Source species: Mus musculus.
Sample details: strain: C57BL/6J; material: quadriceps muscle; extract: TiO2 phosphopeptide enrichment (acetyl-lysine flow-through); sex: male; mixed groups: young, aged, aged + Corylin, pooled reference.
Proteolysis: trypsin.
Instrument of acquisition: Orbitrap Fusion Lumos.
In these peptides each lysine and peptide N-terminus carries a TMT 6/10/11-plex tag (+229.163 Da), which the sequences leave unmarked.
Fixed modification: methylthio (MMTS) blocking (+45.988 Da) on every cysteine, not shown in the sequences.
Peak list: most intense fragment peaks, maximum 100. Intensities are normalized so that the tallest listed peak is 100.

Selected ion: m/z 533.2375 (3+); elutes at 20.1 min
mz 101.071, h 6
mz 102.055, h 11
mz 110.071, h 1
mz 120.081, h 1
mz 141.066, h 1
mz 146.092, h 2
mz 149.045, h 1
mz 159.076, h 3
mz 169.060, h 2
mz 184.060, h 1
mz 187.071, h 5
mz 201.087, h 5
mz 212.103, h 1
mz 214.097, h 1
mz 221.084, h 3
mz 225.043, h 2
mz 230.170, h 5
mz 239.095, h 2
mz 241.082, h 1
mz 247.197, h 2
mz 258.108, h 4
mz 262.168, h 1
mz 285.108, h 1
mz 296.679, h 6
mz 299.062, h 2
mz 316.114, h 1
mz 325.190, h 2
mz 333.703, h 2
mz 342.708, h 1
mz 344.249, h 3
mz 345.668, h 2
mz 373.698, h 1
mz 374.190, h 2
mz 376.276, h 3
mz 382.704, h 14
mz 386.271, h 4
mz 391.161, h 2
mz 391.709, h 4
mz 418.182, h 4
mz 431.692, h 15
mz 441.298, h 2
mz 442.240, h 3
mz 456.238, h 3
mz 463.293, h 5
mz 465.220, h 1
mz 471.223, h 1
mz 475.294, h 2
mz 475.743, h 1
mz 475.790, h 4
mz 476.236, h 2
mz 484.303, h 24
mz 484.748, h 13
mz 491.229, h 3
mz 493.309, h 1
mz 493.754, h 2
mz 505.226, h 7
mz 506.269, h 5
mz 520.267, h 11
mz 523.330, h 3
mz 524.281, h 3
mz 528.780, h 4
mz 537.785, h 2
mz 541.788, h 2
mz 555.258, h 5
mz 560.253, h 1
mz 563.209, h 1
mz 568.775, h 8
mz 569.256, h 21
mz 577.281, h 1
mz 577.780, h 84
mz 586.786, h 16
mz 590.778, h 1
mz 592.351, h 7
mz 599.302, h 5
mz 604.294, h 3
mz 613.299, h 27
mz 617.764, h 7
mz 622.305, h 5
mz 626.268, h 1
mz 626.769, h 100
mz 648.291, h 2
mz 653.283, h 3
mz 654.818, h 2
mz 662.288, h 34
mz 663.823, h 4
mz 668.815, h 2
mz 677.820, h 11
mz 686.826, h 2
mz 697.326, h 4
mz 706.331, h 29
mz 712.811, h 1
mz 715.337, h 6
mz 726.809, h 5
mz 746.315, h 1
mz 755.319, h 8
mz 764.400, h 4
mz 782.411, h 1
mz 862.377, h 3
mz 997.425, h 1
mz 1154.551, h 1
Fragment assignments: 386.271 (b1 +R), 523.330 (b2 +H), 262.168 (b2 2+), 345.668 (b3 2+ +S[Phospho]), 862.377 (b5 +GD), 431.692 (b5 2+), 505.226 (b6 2+ +F), 569.256 (b8 2+ +GA), 626.769 (b9 2+ +D), 662.288 (b10 2+ +A), 258.108 (y3-NH3), 592.351 (b3-H3PO4), 296.679 (b3-H3PO4 2+), 325.190 (b4-H3PO4 2+), 764.400 (b5-H3PO4), 382.704 (b5-H3PO4 2+), 456.238 (b6-H3PO4 2+), 484.748 (b7-H3PO4 2+), 520.267 (b8-H3PO4 2+), 560.253 (b8-H2O 2+), 1154.551 (b9-H3PO4), 577.780 (b9-H3PO4 2+), 617.764 (b9-H2O 2+), 613.299 (b10-H3PO4 2+), 653.283 (b10-H2O 2+), 746.315 (b12-NH3 2+), 159.076 (AD-CO internal), 187.071 (AD internal), 391.161 (DFGA internal), 101.071 (imm. Q), 110.071 (imm. H), 120.081 (imm. F), 230.170 (tag ion)
Sequence: RHS[Phospho]GDFGADAQGA
Est. probability: 99%
PTMs: phosphorylation on S3 | Formula: C60[13C]4H98N20[15N]O25P | Error: +1.4 ppm | Intensity explained: 61% | Bonds covered: 8 of 12 | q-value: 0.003 | Protein match: Myoglobin (Mb, P04247) | Organism: Mus musculus | Measured neutral mass: 1596.691 Da | Peptide ends: one end was not made by the enzyme